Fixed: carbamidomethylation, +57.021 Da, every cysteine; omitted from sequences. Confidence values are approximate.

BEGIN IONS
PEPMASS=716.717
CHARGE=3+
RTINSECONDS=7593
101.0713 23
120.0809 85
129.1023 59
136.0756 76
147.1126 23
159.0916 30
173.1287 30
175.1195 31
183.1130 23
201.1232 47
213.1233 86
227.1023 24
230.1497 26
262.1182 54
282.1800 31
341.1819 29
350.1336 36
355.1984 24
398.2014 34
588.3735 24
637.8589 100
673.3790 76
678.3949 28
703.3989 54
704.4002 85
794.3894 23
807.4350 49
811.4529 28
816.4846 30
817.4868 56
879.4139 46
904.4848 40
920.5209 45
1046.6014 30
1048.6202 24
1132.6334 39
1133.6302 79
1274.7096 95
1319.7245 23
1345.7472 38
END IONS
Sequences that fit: {"(fo)-LAQGEYIAPEKIENIYLR": "fairly confident, 85%", "other": "doubtful, 15%"}
Chemical formula: C98H154N24O30; Monoisotopic mass: 2147.1263 Da; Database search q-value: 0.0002; Protein match: Long-chain-fatty-acid--CoA ligase 1 (Acsl1, P41216); Residues: 563-580; Taxon: Mus musculus; Precursor neutral mass: 2147.129 Da; Order not shown by the fragments: L1-A2, Y6-I7, P9-E10, N14-L17
Assignments: imm(Q) at 101.0713; imm(Y) at 136.0756; y1 at 175.1195; b2 at 213.1233; int PE at 227.1023; int IAP at 282.1800; b3 at 341.1819; int GEY at 350.1336; int PEK at 355.1984; b4 at 398.2014; y10(2+) at 637.8589; y11(2+) at 673.3790; y5 at 678.3949; y6 at 807.4350; y13(2+) at 811.4529; y15(2+) at 904.4848; y7 at 920.5209; y8 at 1048.6202; y10 at 1274.7096; y11 at 1345.7472

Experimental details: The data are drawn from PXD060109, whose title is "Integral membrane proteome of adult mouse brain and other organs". Sample organism: Mus musculus. Conditions of this sample: genotype: wild type; material: skeletal muscle; extract: integral membrane fraction (carbonate-extracted); time: adult. For digestion, trypsin was used.